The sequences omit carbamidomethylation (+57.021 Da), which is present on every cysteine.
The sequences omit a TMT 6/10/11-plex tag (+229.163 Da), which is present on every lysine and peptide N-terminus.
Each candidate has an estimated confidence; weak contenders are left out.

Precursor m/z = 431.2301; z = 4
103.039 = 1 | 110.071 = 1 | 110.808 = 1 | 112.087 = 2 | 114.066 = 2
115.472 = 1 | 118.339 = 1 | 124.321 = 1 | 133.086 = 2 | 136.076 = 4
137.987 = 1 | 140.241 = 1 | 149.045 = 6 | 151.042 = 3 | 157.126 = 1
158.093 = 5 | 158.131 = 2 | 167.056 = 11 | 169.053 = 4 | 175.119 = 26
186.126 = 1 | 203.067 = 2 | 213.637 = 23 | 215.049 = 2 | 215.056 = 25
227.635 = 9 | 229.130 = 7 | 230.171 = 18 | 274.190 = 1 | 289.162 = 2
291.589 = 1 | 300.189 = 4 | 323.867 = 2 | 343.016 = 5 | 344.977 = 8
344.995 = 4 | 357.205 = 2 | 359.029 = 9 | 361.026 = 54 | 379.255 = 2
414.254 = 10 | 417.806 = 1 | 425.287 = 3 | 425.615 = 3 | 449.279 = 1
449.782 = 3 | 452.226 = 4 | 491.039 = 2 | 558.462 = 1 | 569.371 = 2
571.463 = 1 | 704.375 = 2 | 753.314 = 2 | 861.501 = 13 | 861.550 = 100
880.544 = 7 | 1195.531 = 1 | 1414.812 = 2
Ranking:
* SHKSAADDYNR 99%
Modified residues: only the fixed ones
Mass error: +0.8 ppm
Matched intensity: 21%
Backbone bonds with an ion: 6 of 10
Residues the ladder does not order: S1-H2, K3-S4, A6-D8
Marked peaks:
imm H	110.071
imm R-NH3	112.087
imm Y	136.076
y1-NH3	158.093
y1	175.119
b2++	227.635
cleaved tag	230.171
y2	289.162
b4+++	300.189
b5+++	323.867
b4++	449.782
y3	452.226
y6	753.314
b4-H2O	880.544

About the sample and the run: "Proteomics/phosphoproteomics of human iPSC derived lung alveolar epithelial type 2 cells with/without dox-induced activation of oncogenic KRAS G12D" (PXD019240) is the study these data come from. The material is from Homo sapiens. Recorded for this sample: strain: iPSC line with NKX2-1 GFP and SFTPC tdTomato reporters; material: iPSC-derived alveolar epithelial type 2 cells; genotype: doxycycline-inducible KRAS G12D in AAVS1; extract: whole proteome; tmt mix: doxycycline vs vehicle. Digestion protease: trypsin. Tandem mass spectra were obtained on Q Exactive HF-X. Fragment m/z values are singly charged equivalents where a charge could be assigned, and as recorded otherwise.